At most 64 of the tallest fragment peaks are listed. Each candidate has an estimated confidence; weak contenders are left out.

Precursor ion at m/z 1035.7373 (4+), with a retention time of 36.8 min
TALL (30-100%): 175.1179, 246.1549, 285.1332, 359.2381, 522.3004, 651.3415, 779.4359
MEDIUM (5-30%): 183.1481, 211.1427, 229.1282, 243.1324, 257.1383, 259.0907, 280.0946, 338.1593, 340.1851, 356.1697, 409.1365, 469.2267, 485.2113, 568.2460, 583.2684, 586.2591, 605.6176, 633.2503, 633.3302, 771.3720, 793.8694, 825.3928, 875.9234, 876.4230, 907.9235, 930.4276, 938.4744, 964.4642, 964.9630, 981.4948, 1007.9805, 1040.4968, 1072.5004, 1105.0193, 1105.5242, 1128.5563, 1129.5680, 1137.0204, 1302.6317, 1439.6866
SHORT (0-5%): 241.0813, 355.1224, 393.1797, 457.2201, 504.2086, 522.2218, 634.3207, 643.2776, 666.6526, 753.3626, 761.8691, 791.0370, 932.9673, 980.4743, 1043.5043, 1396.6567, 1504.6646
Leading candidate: HFAETGKPLFSSHM(ox)IDLSEEPIEENIEIC(triox)KEYLAR
Reliability: probable, 85%
Alternatives: -
Bonds covered: 22 of 34 | From protein: Fructose-bisphosphate aldolase (Fjoh_1463, A5FJW7) | Residues: 126-160 | Organism: Flavobacterium johnsoniae | Precursor neutral mass: 4138.920 Da | Order not shown by the fragments: H1-F2, P8-S12, I15-D16, P21-E27
What each peak is: y1 (175.1179) | y2 (246.1549) | y3 (359.2381) | y4 (522.3004) | y5 (651.3415) | y6 (779.4359) | y7 (930.4276) | y8 (1043.5043) | b2 (285.1332) | b3 (356.1697) | b4 (485.2113) | b5 (586.2591) | b6 (643.2776) | b7 (771.3720) | b12 (1302.6317) | b13 (1439.6866) | b14^2+ (793.8694) | b16^2+ (907.9235) | b16^3+ (605.6176) | b17^2+ (964.4642) | b18^2+ (1007.9805) | b19^2+ (1072.5004) | b20^2+ (1137.0204) | y2-17 (229.1282) | y5-18 (633.3302) | y5-17 (634.3207) | b3-18 (338.1593) | b5-18 (568.2460) | b7-18 (753.3626) | a2 (257.1383) | internal PL-28 (183.1481) | internal PL (211.1427) | internal EE-18 (241.0813) | internal IE (243.1324) | internal EE (259.0907) | internal C(triox)K (280.0946) | internal EPI (340.1851) | internal IC(triox)K (393.1797) | internal C(triox)KE (409.1365) | internal EEPI (469.2267) | internal EIC(triox)K (522.2218) | internal PIEEN (583.2684) | b17^2+ M+1 (964.9630)

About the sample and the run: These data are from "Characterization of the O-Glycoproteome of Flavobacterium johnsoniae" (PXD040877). Material from Flavobacterium johnsoniae UW101 was analysed. Experimental condition: strain: UW101; material: soluble fraction; extract: SDS-PAGE gel bands, trypsin digest. The sample was digested using trypsin. The peptides were measured on Orbitrap Fusion Lumos.